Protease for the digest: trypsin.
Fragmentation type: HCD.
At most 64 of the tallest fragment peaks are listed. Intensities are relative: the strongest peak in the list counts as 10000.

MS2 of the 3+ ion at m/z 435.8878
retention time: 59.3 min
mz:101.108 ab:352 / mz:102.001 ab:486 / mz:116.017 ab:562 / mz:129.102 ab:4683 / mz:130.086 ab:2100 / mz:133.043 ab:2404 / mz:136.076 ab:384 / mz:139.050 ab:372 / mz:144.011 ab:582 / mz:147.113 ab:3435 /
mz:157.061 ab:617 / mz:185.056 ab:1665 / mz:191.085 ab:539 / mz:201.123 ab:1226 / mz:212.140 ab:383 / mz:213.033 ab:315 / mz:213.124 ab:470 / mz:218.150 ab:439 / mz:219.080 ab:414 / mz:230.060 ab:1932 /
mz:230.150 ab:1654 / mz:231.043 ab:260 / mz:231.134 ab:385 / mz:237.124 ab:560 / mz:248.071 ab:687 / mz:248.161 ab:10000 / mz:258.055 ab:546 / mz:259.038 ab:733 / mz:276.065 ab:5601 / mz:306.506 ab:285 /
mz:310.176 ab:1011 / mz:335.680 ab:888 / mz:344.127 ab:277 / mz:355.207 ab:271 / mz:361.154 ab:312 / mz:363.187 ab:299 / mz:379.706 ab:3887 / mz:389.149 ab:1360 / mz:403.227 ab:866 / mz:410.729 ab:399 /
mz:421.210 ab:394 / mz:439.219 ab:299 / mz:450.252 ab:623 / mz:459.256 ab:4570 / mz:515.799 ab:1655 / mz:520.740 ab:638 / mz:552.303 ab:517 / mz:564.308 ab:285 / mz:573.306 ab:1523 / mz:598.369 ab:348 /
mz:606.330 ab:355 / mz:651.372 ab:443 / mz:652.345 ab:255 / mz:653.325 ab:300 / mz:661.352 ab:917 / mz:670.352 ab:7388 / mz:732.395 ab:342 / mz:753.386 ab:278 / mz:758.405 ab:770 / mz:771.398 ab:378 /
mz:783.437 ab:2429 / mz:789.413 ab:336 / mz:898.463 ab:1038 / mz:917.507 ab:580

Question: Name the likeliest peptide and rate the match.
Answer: C(cam)DLPTRTVDTK (very high)

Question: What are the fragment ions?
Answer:
ion	m/z
imm(K)	101.108
y1-H2O	129.102
y1-NH3	130.086
a1	133.043
y1	147.113
internal TV	201.123
y2-H2O	230.150
y2-NH3	231.134
a2	248.071
y2	248.161
b2-H2O	258.055
b2	276.065
y8^3+	306.506
internal PTR	355.207
a3	361.154
y3	363.187
b3	389.149
y7^2+	410.729
y8-H2O^2+	450.252
y8^2+	459.256
y9^2+	515.799
b9-H2O^2+	520.740
y10-H2O^2+	564.308
y10^2+	573.306
prec^2+	653.325
internal PTRTVD	670.352
y8	917.507